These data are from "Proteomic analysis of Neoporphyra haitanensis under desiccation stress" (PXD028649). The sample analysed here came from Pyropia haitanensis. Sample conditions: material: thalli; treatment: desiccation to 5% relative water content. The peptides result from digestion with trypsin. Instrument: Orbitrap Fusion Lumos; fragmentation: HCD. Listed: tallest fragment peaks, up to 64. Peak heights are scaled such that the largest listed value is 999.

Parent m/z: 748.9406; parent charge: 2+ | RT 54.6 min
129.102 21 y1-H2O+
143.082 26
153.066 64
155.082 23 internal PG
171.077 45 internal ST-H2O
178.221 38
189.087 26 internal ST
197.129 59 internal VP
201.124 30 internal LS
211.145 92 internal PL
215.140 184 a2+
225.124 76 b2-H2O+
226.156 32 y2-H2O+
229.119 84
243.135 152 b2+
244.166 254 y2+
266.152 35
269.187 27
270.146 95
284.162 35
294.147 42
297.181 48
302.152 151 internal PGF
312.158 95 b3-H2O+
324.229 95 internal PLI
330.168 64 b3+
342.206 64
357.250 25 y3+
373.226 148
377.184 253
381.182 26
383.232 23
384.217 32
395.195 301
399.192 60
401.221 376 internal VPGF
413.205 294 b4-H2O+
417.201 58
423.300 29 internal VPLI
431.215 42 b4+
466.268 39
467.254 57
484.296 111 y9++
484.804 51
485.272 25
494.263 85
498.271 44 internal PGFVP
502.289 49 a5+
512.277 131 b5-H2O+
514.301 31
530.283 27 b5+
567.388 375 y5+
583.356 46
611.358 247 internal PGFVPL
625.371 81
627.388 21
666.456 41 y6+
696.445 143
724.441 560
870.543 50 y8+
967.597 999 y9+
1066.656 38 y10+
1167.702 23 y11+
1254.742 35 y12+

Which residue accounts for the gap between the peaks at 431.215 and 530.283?
Between the peaks lies a gap of 99.068, matching valine (V), for which the residue mass is 99.068.

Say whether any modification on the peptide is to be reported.
None.

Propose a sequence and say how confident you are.
ELSTVPGFVPLIPK, probability 99%

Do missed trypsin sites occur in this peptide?
There are none.

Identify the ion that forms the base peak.
The signal at m/z 967.597 is annotated y9+: the last 9 residues (PGFVPLIPK), charge 1+.

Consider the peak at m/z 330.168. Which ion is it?
The signal at m/z 330.168 is annotated b3+: the first 3 residues (ELS), charge 1+.

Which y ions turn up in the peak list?
y2, y3, y5, y6, y8, y9, y10, y11 and y12.